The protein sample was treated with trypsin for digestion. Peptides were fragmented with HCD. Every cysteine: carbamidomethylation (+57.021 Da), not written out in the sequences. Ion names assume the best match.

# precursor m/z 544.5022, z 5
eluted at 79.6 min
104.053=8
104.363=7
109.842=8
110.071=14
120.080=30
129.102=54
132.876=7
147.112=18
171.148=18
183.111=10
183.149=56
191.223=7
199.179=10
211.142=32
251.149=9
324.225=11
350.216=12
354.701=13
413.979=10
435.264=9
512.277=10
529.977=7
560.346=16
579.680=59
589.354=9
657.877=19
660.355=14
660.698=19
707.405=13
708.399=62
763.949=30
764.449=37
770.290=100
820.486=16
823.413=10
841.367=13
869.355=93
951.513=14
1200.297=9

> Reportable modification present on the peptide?
Yes, the peptide carries cyclisation to pyroglutamate on the N-terminus.

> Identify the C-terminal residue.
K, lysine.

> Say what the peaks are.
147.112 y1+; 512.277 y4+; 708.399 y6+; 354.701 y6++; 823.413 y7+; 951.513 y8+; 589.354 y10++; 657.877 y11++; 707.405 y12++; 763.949 y13++; 820.486 y14++; 579.680 y15+++; 770.290 b6+; 869.355 b7+; 129.102 y1-H2O+; 183.111 a2+; 183.149 int(IP-CO); 211.142 int(IP); 251.149 int(HL); 324.225 int(IPI); 350.216 int(LVH); 560.346 int(PILVH); 110.071 Imm-H; 120.080 Imm-F; 764.449 y13++ isotope

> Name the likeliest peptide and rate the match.
(pyro)-QVCHFDVIPILVHLLKDPVEHVK
How sure: almost certain, 99%
Could also be: none in contention

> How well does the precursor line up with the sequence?
The expected m/z is 544.5018, making the error +0.7 ppm.

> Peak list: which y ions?
y1, y4, y6, y7, y8, y10, y11, y12, y13, y14 and y15.